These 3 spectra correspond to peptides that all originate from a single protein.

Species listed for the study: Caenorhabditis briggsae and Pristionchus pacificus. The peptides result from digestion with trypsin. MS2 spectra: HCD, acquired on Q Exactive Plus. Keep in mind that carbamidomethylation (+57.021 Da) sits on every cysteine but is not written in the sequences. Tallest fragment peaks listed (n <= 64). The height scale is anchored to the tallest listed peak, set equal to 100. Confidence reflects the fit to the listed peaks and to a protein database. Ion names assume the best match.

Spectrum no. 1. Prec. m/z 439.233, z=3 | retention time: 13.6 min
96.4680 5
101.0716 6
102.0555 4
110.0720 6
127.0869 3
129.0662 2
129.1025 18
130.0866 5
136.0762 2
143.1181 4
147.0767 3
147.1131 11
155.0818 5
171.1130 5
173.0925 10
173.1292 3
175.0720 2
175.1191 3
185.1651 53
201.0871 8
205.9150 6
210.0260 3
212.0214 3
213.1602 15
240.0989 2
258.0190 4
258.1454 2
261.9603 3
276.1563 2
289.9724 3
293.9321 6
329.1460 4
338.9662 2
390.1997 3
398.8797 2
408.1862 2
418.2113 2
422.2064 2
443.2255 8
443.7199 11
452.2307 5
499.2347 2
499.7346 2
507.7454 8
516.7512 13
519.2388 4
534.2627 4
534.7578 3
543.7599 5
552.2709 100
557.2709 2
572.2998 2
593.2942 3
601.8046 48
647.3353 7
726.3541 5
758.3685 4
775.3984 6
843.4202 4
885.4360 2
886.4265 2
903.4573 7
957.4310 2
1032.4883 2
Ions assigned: 147.1131 (y1+) | 276.1563 (y2+) | 390.1997 (y3+) | 519.2388 (y4+) | 647.3353 (y5+) | 775.3984 (y6+) | 903.4573 (y7+) | 452.2307 (y7++) | 1032.4883 (y8+) | 516.7512 (y8++) | 552.2709 (y9++) | 601.8046 (y10++) | 213.1602 (b2+) | 129.1025 (y1-H2O+) | 130.0866 (y1-NH3+) | 258.1454 (y2-H2O+) | 758.3685 (y6-NH3+) | 885.4360 (y7-H2O+) | 886.4265 (y7-NH3+) | 443.2255 (y7-H2O++) | 443.7199 (y7-NH3++) | 507.7454 (y8-H2O++) | 543.7599 (y9-NH3++) | 593.2942 (y10-NH3++) | 185.1651 (a2+) | 143.1181 (VA-CO internal) | 171.1130 (VA internal) | 173.0925 (AE-CO internal) | 201.0871 (AE internal) | 329.1460 (AEQ internal) | 101.0716 (imm(Q)) | 102.0555 (imm(E))
Interpretation: IVAEQQKENEK
Probability correct: 99%

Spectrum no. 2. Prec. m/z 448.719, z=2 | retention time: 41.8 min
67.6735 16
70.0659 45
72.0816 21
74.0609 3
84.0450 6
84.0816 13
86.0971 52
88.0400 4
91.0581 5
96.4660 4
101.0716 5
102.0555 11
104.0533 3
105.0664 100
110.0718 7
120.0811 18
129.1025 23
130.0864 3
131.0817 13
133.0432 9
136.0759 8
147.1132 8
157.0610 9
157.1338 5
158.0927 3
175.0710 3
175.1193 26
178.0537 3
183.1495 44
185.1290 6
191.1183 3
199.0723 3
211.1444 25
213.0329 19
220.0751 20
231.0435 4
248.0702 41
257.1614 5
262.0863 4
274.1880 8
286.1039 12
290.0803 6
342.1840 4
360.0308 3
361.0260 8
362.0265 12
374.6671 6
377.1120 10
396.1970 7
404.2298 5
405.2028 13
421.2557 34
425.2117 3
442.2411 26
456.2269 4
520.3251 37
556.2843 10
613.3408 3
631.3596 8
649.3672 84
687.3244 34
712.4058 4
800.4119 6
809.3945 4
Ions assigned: 175.1193 (y1+) | 274.1880 (y2+) | 421.2557 (y3+) | 520.3251 (y4+) | 649.3672 (y5+) | 809.3945 (y6+) | 405.2028 (y6++) | 248.0702 (b2+) | 377.1120 (b3+) | 158.0927 (y1-NH3+) | 257.1614 (y2-NH3+) | 404.2298 (y3-NH3+) | 631.3596 (y5-H2O+) | 396.1970 (y6-H2O++) | 220.0751 (a2+) | 72.0816 (imm(V)) | 84.0450 (imm(E-H2O)) | 102.0555 (imm(E)) | 120.0811 (imm(F)) | 133.0432 (imm(C(cam)))
Interpretation: SCEVFVR
Probability correct: 99%

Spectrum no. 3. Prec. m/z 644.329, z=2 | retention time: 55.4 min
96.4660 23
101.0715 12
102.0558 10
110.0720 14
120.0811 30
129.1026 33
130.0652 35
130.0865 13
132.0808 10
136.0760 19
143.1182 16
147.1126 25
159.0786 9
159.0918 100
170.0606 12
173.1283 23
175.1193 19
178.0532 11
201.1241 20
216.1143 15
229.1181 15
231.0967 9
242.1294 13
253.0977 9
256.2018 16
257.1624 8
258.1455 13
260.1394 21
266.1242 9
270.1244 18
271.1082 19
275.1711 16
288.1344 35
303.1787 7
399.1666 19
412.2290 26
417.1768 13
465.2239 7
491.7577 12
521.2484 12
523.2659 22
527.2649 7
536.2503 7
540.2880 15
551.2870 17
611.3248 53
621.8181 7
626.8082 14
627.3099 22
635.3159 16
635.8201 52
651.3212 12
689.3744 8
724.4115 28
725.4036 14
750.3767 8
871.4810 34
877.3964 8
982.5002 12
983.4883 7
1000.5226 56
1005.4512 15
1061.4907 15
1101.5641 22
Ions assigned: 147.1126 (y1+) | 275.1711 (y2+) | 412.2290 (y3+) | 540.2880 (y4+) | 611.3248 (y5+) | 724.4115 (y6+) | 871.4810 (y7+) | 1000.5226 (y8+) | 1101.5641 (y9+) | 551.2870 (y9++) | 288.1344 (b2+) | 417.1768 (b3+) | 129.1026 (y1-H2O+) | 130.0865 (y1-NH3+) | 257.1624 (y2-H2O+) | 258.1455 (y2-NH3+) | 523.2659 (y4-NH3+) | 982.5002 (y8-H2O+) | 983.4883 (y8-NH3+) | 491.7577 (y8-H2O++) | 270.1244 (b2-H2O+) | 399.1666 (b3-H2O+) | 260.1394 (a2+) | 635.3159 (parent-H2O++) | 635.8201 (parent-NH3++) | 231.0967 (TE internal) | 266.1242 (QH internal) | 101.0715 (imm(Q)) | 102.0558 (imm(E)) | 110.0720 (imm(H)) | 120.0811 (imm(F)) | 159.0918 (imm(W))
Interpretation: WTEFLAQHQK
Probability correct: 99%

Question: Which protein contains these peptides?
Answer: glucuronosyltransferase (WBGene00095318, A0A2A6C3F5, Pristionchus pacificus).